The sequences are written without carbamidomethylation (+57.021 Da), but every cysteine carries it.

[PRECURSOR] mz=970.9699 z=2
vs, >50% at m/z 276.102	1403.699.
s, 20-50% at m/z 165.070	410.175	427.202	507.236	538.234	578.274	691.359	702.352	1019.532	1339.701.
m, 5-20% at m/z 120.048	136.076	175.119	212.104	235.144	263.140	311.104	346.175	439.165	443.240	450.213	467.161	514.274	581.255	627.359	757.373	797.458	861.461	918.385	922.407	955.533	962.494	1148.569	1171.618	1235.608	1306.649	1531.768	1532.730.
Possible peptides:
#1 VYM[+15.9949]QPASEGTGIIAGGAM[+15.9949]R | firm
Matched intensity: 83%
Backbone bonds with an ion: 13 of 18
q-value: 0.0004
Explained peaks:
* 175.119 = y1
* 450.213 = y4
* 507.236 = y5
* 578.274 = y6
* 691.359 = y7
* 861.461 = y9
* 1019.532 = y11
* 1148.569 = y12
* 1235.608 = y13
* 1306.649 = y14
* 1403.699 = y15
* 702.352 = y15 2+
* 1531.768 = y16
* 263.140 = b2
* 410.175 = b3
* 538.234 = b4
* 922.407 = b8
* 443.240 = y5-CH4SO
* 514.274 = y6-CH4SO
* 627.359 = y7-CH4SO
* 955.533 = y11-CH4SO
* 1339.701 = y15-CH4SO
* 757.373 = y16-H2O 2+
* 346.175 = b3-CH4SO
* 235.144 = a2
* 276.102 = int(M[+15.9949]Q)
* 311.104 = int(YM[+15.9949])
* 439.165 = int(YM[+15.9949]Q)
* 136.076 = Y immonium

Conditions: The digestion used trypsin. Fragmentation by HCD; spectra measured on Q Exactive.